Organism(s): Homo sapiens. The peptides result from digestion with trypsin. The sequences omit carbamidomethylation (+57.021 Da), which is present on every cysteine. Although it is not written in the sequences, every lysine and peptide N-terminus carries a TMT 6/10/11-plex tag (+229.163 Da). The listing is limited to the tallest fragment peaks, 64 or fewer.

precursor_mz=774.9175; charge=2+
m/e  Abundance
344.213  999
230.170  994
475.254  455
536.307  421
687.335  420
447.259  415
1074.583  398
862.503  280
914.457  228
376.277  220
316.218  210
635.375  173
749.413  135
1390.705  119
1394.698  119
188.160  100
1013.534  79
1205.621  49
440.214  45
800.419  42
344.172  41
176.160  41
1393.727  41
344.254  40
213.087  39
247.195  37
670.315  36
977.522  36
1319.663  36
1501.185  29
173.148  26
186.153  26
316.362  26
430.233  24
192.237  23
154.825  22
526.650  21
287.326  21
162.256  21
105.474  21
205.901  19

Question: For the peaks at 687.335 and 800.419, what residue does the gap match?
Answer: For a gap of 113.084, the match is leucine or isoleucine (L/I), with residue mass 113.084.

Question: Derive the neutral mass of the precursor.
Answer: That works out to 1547.820 Da: (m/z − 1.00728) × 2.

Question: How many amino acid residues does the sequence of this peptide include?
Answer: 9 residues in total.

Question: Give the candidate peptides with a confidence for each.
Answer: NMPDLNVCK
Match confidence: secure, 99%

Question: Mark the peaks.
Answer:
b1	344.213
intact tag	230.170
b2	475.254
y2	536.307
b4	687.335
a2	447.259
y7	1074.583
y5	862.503
b6	914.457
y1	376.277
a1	316.218
y3	635.375
y4	749.413
b7	1013.534
y8	1205.621
int. PDLN	440.214
b5	800.419
int. PD	213.087
y6	977.522

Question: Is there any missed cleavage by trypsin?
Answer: The peptide contains none.